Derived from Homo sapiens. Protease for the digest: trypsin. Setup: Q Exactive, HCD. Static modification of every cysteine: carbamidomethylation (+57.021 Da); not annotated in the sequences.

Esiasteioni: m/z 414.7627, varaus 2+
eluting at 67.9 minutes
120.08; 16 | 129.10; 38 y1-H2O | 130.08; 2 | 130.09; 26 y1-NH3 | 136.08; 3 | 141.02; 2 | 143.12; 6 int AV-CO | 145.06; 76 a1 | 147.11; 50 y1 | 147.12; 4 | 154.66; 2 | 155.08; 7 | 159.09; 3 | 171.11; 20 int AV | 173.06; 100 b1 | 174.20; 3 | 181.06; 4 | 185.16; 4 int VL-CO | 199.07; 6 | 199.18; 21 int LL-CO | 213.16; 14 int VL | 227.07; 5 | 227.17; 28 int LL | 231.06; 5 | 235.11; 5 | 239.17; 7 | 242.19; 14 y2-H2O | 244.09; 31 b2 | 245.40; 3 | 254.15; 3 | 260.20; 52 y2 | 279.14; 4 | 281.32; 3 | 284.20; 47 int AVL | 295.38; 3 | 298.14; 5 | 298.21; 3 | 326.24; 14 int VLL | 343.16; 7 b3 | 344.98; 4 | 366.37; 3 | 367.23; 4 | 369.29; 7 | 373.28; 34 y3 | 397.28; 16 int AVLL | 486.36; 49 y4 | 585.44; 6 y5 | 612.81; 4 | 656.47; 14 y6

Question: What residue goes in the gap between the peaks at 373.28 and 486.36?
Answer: The match is leucine or isoleucine (L/I): gap 113.08, residue mass 113.08.

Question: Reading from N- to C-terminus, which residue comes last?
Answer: K = lysine.

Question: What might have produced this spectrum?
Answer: (+43.01)-EAVLLLK
Confidence: 90%
Runners-up: n/a

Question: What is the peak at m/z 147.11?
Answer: The signal at m/z 147.11 corresponds to y1, namely the last residue (K), charge 1+.

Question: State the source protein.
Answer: Large ribosomal subunit protein uL4 (RPL4, P36578), residues 166 to 172.

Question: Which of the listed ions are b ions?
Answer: b1, b2 and b3.

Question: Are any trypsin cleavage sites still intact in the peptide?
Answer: None.